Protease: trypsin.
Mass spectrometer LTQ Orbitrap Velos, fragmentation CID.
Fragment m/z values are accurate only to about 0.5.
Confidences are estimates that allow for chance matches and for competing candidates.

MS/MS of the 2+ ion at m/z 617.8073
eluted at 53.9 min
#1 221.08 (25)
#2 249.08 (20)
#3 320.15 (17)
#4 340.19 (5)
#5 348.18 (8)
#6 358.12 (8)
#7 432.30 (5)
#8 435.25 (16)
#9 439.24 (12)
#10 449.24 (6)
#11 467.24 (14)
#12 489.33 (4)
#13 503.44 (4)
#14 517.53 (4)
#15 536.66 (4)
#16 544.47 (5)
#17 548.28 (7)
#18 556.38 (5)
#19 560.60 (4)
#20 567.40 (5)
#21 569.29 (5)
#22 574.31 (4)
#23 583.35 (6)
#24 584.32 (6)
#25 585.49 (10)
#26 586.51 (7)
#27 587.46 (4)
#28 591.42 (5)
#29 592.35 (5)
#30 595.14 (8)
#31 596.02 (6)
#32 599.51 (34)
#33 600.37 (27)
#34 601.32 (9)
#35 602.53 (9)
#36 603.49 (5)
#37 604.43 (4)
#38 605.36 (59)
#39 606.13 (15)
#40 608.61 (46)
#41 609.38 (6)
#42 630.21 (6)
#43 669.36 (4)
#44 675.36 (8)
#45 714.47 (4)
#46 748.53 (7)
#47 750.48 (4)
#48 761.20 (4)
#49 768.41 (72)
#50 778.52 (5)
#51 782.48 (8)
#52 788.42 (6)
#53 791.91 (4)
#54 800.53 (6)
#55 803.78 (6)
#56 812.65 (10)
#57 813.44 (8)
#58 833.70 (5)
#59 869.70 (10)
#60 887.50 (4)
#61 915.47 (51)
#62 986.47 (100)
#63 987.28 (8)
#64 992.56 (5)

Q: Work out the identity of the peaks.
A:
| m/z | ion |
|---|---|
| 221.08 | a2 |
| 249.08 | b2 |
| 320.15 | b3 |
| 348.18 | y4 |
| 435.25 | y5 |
| 439.24 | a4 |
| 449.24 | b4-H2O |
| 467.24 | b4 |
| 548.28 | y6 |
| 567.40 | y11²⁺ |
| 605.36 | y7 |
| 608.61 | p-H2O²⁺ |
| 630.21 | b5 |
| 669.36 | b6-H2O |
| 750.48 | y8-H2O |
| 768.41 | y8 |
| 782.48 | b7-H2O |
| 800.53 | b7 |
| 887.50 | b8 |
| 915.47 | y9 |
| 986.47 | y10 |
| 987.28 | y10 iso1 |

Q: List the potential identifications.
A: TFAFYGLSGSGK
Est. probability: 0.99
Not ruled out: -

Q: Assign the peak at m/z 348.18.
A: m/z: 348.18 | Ion: y4 | Description: the last 4 residues (GSGK), charge 1+